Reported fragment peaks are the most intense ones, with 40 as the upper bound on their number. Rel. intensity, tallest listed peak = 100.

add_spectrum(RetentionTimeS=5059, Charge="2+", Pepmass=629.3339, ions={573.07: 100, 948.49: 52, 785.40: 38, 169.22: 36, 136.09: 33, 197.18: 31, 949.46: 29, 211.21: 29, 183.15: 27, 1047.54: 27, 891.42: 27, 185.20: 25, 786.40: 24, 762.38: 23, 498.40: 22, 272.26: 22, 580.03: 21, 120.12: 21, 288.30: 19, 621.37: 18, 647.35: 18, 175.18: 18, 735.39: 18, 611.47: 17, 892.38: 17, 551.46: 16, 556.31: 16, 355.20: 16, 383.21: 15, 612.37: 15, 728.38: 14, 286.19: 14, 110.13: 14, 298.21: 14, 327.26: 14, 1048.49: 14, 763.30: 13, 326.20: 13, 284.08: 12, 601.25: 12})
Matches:
1. IPVWDEFVPR (prob. 0.50)
2. LPVWDEFVPR (prob. 0.50)
Neutral mass: 1256.653 Da
Identified fragments, assuming the first: 120.12: imm(F), 175.18: y1, 183.15: a2, 211.21: b2, 272.26: y2, 573.07: y9(2+), 611.47: b5, 647.35: y5, 762.38: y6, 763.30: y6 isotope, 948.49: y7, 949.46: y7 isotope, 1047.54: y8, 1048.49: y8 isotope

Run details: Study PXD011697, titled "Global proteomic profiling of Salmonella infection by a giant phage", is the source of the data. Conditions of this sample: organism: Salmonella enterica serovar Typhimurium; material: cells; medium: M9CA medium with glucose. Proteins were subjected to digestion with trypsin. The instrument in this experiment was Orbitrap Fusion Lumos. Fragment tolerance: 0.5 m/z.